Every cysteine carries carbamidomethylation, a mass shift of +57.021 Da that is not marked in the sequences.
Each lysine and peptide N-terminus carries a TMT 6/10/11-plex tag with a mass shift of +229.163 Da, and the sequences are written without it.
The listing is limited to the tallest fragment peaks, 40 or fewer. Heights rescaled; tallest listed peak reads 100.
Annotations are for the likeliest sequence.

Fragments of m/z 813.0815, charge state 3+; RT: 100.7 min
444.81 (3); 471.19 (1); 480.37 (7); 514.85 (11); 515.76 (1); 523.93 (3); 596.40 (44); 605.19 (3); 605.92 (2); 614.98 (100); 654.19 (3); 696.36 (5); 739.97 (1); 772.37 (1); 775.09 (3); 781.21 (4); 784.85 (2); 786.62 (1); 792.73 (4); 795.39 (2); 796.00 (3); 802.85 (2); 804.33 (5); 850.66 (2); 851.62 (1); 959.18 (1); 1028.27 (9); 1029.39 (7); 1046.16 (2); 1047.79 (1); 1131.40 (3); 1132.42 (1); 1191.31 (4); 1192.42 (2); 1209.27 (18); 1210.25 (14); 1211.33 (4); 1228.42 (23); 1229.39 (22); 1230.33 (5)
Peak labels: y(11) 1131.40, y(12) +P 1228.42, y(12)++ 614.98, y(13)++ +Y 696.36, b(9) 1209.27, b(8)-H2O 1028.27, b(9)-H2O 1191.31, b(8)-H2O iso1 1029.39, y(11) iso1 1132.42, b(9)-H2O iso1 1192.42, b(9) iso1 1210.25
Match: DVESDLASYPPPTVSSSLTSR [probable, 90%]
Chemical formula: C102[13C]4H170N25[15N]O39
Calculated mass: 2436.2223 Da
Residues the ladder does not order: D1-S8, P11-R21

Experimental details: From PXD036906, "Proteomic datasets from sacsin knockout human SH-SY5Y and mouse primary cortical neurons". Derived from Mus musculus. The enzyme used for digestion was trypsin. Fragmentation mode: CID. Expect fragment mass errors of up to 0.5 m/z.